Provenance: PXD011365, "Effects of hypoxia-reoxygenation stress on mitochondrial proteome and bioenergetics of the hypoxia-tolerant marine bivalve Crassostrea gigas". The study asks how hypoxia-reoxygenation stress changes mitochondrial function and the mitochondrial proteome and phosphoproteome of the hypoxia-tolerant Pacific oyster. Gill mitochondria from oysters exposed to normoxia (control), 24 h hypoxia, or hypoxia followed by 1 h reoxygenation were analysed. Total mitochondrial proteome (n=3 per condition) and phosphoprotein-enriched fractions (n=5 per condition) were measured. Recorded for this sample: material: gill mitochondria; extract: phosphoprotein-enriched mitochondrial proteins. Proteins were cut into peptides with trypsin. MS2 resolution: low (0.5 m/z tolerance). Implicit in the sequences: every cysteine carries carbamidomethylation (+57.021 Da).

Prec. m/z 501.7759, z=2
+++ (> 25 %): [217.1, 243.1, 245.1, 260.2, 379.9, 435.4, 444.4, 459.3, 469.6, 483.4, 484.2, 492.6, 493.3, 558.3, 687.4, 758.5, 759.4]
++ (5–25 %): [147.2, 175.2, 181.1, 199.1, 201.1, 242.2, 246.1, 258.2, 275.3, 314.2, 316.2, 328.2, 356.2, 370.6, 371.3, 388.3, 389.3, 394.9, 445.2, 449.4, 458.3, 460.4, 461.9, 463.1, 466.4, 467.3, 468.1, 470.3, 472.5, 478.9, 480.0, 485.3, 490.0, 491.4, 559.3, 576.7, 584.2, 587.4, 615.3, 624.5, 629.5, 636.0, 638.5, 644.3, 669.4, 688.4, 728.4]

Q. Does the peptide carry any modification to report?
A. No reportable modification.

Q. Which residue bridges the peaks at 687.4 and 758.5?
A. The residue matching the gap of 71.1 is alanine (A), residue mass 71.0.

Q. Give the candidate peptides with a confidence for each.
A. DEAEVALKK, 0.99

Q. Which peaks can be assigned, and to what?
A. {"147.2": "y1", "217.1": "a2", "245.1": "b2", "258.2": "y2-NH3", "275.3": "y2", "316.2": "b3", "371.3": "y3-NH3", "379.9": "y7++", "388.3": "y3", "444.4": "y8++", "459.3": "y4", "460.4": "y4 isotope", "492.6": "parent-H2O++", "558.3": "y5", "559.3": "y5 isotope", "615.3": "b6", "687.4": "y6", "688.4": "y6 isotope", "728.4": "b7", "758.5": "y7", "759.4": "y7 isotope"}

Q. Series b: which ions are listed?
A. b2, b3, b6 and b7.

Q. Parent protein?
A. Uncharacterized protein (A0A8W8IVL7), residues 235 to 243; it is shared, with other genes numbering 2.

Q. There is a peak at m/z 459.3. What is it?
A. The annotation at m/z 459.3 is y4, which stands for the last 4 residues (ALKK), charge 1+.

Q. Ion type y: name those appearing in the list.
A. y1, y2, y3, y4, y5, y6, y7 and y8.